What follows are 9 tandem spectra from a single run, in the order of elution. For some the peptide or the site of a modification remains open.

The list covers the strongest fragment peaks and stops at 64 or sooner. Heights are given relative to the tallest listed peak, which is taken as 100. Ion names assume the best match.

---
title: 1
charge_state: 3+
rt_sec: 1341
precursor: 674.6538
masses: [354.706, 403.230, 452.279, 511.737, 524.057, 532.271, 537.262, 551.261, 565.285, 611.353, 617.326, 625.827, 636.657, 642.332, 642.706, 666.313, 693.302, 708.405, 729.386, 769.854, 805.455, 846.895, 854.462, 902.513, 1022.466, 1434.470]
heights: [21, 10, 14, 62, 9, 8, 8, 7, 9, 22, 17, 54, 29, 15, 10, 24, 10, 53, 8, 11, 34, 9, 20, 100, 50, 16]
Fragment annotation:
- 902.513: y8
- 511.737: b9-98(2+)
- 708.405: y6
- 1022.466: b9-98
- 805.455: y7
- 611.353: y5
- 354.706: y6(2+)
- 854.462: y15-98(2+)
- 769.854: y13-17(2+)
- 403.230: y7(2+)
- 846.895: y14(2+)
- 729.386: y13-98(2+)
Top hit: SELHQDRSS(ph)PPPPLPER (prob. 75%); or SELHQDRS(ph)SPPPPLPER (prob. 15%)
Neutral mass: 2020.940 Da

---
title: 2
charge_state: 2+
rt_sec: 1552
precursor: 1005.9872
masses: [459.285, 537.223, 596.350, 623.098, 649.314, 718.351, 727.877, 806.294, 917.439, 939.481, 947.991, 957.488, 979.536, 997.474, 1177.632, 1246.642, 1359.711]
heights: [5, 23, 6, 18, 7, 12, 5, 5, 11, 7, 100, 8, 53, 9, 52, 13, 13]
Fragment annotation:
- 979.536: y10
- 1177.632: y12
- 537.223: b5-17
- 1359.711: y14-98
- 1246.642: y13-98
- 997.474: p-17(2+)
- 596.350: y5
- 459.285: y4
Top hit: QPAQELS(ph)PTPGGTAHQALK (prob. 90%)
Matched intensity: 50% | Neutral mass: 2009.960 Da

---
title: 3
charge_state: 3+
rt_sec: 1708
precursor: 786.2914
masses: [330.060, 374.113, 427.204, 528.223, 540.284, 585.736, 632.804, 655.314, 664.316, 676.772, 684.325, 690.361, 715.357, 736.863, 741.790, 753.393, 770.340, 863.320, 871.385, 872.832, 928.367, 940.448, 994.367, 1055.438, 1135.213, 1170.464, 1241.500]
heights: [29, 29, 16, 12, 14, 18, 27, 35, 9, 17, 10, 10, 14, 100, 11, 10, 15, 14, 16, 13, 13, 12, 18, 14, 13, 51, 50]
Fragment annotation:
- 1170.464: y10-98
- 1241.500: y11-98
- 655.314: y5
- 994.367: y17-98(2+)
- 585.736: y10-98(2+)
- 427.204: y3
- 871.385: y7
- 770.340: y6
- 540.284: y4
- 1055.438: y9-98
- 528.223: y9-98(2+)
Top hit: GTLDEEDEEADS(ph)DTDDIDHR (prob. 90%)
Matched intensity: 44% | Neutral mass: 2355.852 Da

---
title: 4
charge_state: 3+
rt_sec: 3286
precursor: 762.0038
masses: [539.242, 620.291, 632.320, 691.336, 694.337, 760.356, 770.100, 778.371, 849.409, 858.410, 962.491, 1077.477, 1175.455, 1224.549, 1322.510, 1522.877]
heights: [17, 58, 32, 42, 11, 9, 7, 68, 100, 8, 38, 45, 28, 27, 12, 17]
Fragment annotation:
- 849.409: y9
- 778.371: y8
- 620.291: y6
- 1077.477: b9-98
- 691.336: y7
- 962.491: y10
- 1175.455: b9
- 1224.549: b10-98
- 539.242: b9-98(2+)
- 1322.510: b10
- 694.337: b5
- 760.356: y8-18
Top hit: DRFFQGS(ph)QEFLASASASAER (prob. 90%)
Matched intensity: 88% | Neutral mass: 2282.990 Da

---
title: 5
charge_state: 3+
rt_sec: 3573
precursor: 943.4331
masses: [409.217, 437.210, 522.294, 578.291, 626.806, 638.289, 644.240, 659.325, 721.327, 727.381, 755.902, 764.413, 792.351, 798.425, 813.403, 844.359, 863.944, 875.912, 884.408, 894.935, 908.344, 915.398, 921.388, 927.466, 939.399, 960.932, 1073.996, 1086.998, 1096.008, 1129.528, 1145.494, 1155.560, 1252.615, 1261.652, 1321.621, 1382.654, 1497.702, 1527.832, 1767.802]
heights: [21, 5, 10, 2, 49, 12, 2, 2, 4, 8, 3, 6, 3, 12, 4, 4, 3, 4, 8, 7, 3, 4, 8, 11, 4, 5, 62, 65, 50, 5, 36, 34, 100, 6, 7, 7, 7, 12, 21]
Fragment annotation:
- 1252.615: y11
- 1096.008: y21-98(2+)
- 626.806: y11(2+)
- 1155.560: y10
- 1767.802: y16
- 798.425: y7
- 927.466: y8
- 522.294: b5-18
- 727.381: y6
- 884.408: y16(2+)
- 792.351: y14(2+)
- 578.291: y10(2+)
Top hit: DLPTIPGVTS(ph)PSSDEPPMEASQSHLR (prob. 75%); or DLPTIPGVT(ph)SPSSDEPPMEASQSHLR (prob. 15%)
Neutral mass: 2827.277 Da

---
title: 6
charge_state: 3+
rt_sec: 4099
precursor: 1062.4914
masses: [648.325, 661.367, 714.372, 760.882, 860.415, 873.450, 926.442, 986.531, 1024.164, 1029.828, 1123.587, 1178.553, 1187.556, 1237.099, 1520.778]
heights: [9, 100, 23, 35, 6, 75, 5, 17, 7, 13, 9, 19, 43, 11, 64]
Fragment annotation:
- 661.367: y5
- 873.450: y7
- 1520.778: y12
- 1187.556: y21-98(2+)
- 760.882: y12(2+)
- 714.372: b6
- 986.531: y8
- 1029.828: p-98(3+)
- 648.325: int PWNHL
- 1123.587: y9
- 926.442: b8
Top hit: VKLEEDPDGEEGS(ph)SIPWNHLPDPEIFR (prob. 55%); or VKLEEDPDGEEGSS(ph)IPWNHLPDPEIFR (prob. 35%)
Neutral mass: 3184.452 Da

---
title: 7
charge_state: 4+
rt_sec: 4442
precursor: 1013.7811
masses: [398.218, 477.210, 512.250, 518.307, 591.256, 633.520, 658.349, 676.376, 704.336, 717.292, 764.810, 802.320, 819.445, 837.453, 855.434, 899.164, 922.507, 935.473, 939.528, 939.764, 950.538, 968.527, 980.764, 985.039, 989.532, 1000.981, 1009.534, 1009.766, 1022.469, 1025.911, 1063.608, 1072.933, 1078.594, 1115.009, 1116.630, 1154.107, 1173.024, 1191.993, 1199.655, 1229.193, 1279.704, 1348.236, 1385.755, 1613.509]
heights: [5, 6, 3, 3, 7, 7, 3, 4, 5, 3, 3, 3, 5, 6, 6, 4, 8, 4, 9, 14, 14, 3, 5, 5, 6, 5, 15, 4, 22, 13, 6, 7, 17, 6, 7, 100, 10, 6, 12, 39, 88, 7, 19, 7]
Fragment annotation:
- 1279.704: y23(2+)
- 1385.755: y12
- 1009.534: p-17(4+)
- 950.538: y8
- 1025.911: y28(3+)
- 1116.630: y20(2+)
- 1348.236: y24(2+)
- 1063.608: y9
- 837.453: y7
- 819.445: y7-18
- 899.164: y24(3+)
- 518.307: int PGLLH
- 512.250: b5
Top hit: QASPQNLGT(ph)PGLLHPQTSPLLHSLVGQHILSVQQFTK (prob. 55%); or QAS(ph)PQNLGTPGLLHPQTSPLLHSLVGQHILSVQQFTK (prob. 35%)
Neutral mass: 4051.095 Da

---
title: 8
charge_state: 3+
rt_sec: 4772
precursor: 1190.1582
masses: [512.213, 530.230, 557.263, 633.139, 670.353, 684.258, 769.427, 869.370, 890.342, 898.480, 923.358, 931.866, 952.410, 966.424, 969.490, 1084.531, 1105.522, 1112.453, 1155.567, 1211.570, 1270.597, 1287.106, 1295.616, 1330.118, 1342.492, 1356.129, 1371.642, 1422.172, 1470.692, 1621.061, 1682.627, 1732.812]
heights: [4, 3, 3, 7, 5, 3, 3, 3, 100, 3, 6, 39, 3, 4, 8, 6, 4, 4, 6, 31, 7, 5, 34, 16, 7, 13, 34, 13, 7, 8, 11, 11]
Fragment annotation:
- 1295.616: y23(2+)
- 1371.642: y13
- 1211.570: y21(2+)
- 1330.118: y24-98(2+)
- 1422.172: y26-98(2+)
- 1732.812: y16
- 969.490: y9
- 1470.692: y14
- 1270.597: y12
- 1084.531: y10
- 1155.567: y11
- 670.353: y6
- 1287.106: y23-17(2+)
- 1105.522: y19(2+)
- 769.427: y7
- 530.230: b6-98
- 898.480: y8
- 557.263: y5
Top hit: ATSS(ph)SNPSS(ph)PAPDWYKDFVTDADAEVLEHSGK (prob. 25%); or ATS(ph)SSNPSS(ph)PAPDWYKDFVTDADAEVLEHSGK (prob. 25%); or ATSSS(ph)NPSS(ph)PAPDWYKDFVTDADAEVLEHSGK (prob. 20%); or AT(ph)SSSNPSS(ph)PAPDWYKDFVTDADAEVLEHSGK (prob. 15%)
Neutral mass: 3567.453 Da

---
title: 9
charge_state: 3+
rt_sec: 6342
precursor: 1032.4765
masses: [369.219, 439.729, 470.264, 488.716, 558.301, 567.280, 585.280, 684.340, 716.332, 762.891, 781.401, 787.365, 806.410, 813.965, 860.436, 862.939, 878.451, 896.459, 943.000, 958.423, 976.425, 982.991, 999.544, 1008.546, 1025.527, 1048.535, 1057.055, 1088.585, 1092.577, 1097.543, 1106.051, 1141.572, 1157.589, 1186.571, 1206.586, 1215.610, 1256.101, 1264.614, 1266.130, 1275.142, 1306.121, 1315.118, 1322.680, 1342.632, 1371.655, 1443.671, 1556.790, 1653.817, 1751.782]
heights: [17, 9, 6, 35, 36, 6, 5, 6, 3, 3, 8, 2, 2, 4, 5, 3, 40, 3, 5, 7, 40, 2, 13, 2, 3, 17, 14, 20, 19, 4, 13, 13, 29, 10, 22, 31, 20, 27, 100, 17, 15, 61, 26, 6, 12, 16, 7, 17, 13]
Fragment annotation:
- 1315.118: y25-98(2+)
- 976.425: y10
- 878.451: y10-98
- 558.301: y6
- 488.716: y10(2+)
- 1264.614: y24-98(2+)
- 1088.585: y12-98
- 1048.535: y20-98(2+)
- 369.219: b4
- 1106.051: y21-98(2+)
- 1141.572: y22-98(2+)
- 1371.655: y26-98(2+)
- 1186.571: y12
- 439.729: y10-98(2+)
- 781.401: y9-98
- 958.423: y10-18
- 567.280: b6-18
- 684.340: y8-98
- 470.264: b5
- 585.280: b6
- 716.332: b7
- 762.891: y15-98(2+)
- 862.939: b16-18(2+)
- 787.365: b8
- 806.410: y16-98(2+)
Top hit: (ac)-AAAITDMADLEELSRLS(ph)PLPPGS(ph)PGSAAR (prob. 95%)
Matched intensity: 50% | Neutral mass: 3094.408 Da

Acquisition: Biological source: Homo sapiens. Protease for the digest: trypsin. Spectrometer: Q Exactive.